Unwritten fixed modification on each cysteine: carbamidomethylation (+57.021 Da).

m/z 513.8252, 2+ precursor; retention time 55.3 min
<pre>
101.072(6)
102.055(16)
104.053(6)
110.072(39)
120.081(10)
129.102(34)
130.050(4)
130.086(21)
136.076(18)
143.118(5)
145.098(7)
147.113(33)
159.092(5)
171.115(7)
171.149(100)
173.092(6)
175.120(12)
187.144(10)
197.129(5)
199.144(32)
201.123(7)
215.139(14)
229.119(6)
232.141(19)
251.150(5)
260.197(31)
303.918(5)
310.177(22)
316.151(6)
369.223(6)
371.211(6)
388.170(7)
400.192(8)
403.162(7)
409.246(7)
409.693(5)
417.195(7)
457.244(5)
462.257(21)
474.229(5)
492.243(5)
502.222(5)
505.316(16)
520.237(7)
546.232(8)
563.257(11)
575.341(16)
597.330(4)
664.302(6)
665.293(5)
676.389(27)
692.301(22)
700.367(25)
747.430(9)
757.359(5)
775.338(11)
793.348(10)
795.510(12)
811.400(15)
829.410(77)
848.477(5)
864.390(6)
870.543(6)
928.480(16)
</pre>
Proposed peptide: RIVLLAEGR [fairly confident]
Precursor error: +1.2 ppm; Matched intensity: 9%; Backbone bonds with an ion: 3 of 8; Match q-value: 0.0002; Protein match: Putative adenosylhomocysteinase 3 (Ahcyl2, Q68FL4); Position in protein: 516-524
Explained peaks: y1 (175.120), y2 (232.141), y8 (870.543), b7 (795.510), prec-NH3++ (505.316), imm E (102.055)
Probably co-isolated: QRDYETATLSDIK [z=3] - y1 (147.113), y2 (260.197), b3 (400.192), y4 (462.257), b4 (563.257), y5 (575.341), y6 (676.389), b5 (692.301), b6 (793.348), y8 (848.477), b7 (864.390)

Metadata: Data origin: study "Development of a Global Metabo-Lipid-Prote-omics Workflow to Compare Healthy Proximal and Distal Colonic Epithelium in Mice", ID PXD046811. In terms of species, the sample is from Mus musculus. Sample details: genotype: wild type; health: healthy. The proteins were cleaved with trypsin. Acquisition details: instrument Q Exactive HF-X, fragmentation HCD.